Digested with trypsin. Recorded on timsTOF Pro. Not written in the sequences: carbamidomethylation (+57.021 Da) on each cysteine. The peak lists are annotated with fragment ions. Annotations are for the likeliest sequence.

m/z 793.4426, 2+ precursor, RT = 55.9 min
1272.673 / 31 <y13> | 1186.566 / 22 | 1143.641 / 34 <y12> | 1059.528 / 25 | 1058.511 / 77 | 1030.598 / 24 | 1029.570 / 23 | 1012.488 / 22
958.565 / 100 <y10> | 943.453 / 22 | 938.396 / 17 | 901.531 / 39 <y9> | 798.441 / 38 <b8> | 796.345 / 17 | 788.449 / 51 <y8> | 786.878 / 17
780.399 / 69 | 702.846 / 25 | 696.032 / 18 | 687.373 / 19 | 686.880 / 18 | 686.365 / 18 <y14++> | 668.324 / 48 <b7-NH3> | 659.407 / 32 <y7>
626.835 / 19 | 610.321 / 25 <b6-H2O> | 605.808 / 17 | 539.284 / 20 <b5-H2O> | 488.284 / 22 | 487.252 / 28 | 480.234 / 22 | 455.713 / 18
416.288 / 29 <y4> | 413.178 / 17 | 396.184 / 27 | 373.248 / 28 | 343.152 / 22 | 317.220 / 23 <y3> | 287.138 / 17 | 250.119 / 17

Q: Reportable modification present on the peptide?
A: None.

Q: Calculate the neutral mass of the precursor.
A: Mass (neutral) 1584.871 Da, computed as (m/z − 1.00728) × 2.

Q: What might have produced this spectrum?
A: TIVENAGLEGSVVVAK [near certain, 99%]

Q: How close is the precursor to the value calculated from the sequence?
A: A theoretical m/z of 793.4434 puts the error at -1.0 ppm.